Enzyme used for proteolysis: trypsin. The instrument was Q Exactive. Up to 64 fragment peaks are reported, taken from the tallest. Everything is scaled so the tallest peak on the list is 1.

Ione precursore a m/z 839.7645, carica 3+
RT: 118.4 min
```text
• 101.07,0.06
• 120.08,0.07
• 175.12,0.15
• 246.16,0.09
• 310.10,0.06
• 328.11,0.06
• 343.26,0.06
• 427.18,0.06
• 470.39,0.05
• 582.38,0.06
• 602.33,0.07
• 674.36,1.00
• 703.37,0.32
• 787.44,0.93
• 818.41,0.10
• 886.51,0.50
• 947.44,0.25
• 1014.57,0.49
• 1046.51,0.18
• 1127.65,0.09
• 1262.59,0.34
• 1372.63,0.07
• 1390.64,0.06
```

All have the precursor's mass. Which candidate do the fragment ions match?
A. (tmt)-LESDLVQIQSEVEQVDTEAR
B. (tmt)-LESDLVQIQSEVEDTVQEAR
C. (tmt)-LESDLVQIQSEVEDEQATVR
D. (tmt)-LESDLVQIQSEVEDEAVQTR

(tmt)-LESDLVQIQSEVEDTVQEAR, choice B.

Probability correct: 0.99
Explained peaks: imm. Q = 101.07 | y1 = 175.12 | y2 = 246.16 | b1 = 343.26 | y5 = 602.33 | b4 = 674.36 | y6 = 703.37 | b5 = 787.44 | y7 = 818.41 | b6 = 886.51 | y8 = 947.44 | b7 = 1014.57 | y9 = 1046.51 | b8 = 1127.65 | y11 = 1262.59 | y12-H2O = 1372.63 | y12 = 1390.64